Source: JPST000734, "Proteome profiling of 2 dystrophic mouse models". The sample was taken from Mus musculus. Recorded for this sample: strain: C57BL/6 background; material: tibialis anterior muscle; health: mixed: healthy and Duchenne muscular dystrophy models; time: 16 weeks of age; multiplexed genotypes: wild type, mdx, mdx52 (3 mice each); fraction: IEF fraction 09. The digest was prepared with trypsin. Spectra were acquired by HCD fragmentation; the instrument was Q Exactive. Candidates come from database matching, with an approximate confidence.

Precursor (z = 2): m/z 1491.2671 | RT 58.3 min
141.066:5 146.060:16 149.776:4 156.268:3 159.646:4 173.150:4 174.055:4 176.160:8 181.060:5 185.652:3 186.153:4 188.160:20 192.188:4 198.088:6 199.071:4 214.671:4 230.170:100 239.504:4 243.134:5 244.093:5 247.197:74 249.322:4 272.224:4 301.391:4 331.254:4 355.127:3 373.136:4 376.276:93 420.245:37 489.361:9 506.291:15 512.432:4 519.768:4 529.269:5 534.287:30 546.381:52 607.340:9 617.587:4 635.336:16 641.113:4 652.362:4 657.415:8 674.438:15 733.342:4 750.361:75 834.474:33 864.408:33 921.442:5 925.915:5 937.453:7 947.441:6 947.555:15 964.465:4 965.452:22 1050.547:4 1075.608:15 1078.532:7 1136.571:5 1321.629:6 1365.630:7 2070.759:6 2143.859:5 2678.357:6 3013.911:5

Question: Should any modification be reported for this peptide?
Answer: Yes, as follows: a TMT 6/10/11-plex tag on the N-terminus, oxidation to kynurenine on W1, carbamidomethylation on C18 and a TMT 6/10/11-plex tag on K22.

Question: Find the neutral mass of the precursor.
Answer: First m/z − 1.00728, then × 2: 2980.520 Da.

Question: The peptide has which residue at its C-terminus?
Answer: Lysine, written K.

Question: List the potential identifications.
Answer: [+229.1629]-W[+3.9949]NTDNTLGTEIAIEDQIC[+57.0215]QGLK[+229.1629]
Probability: 90%
Competing matches: none in contention

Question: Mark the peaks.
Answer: 230.170 (whole tag), 243.134 (internal EI), 244.093 (internal DQ), 355.127 (internal EDQ-H2O), 373.136 (internal EDQ), 376.276 (y1), 420.245 (b1), 489.361 (y2), 506.291 (a2), 534.287 (b2), 546.381 (y3), 607.340 (a3), 635.336 (b3), 657.415 (y4-NH3), 674.438 (y4), 733.342 (b4-NH3), 750.361 (b4), 834.474 (y5), 864.408 (b5), 937.453 (a6), 947.441 (b6-H2O), 947.555 (y6), 965.452 (b6), 1050.547 (a7), 1075.608 (y7), 1078.532 (b7), 1365.630 (b10)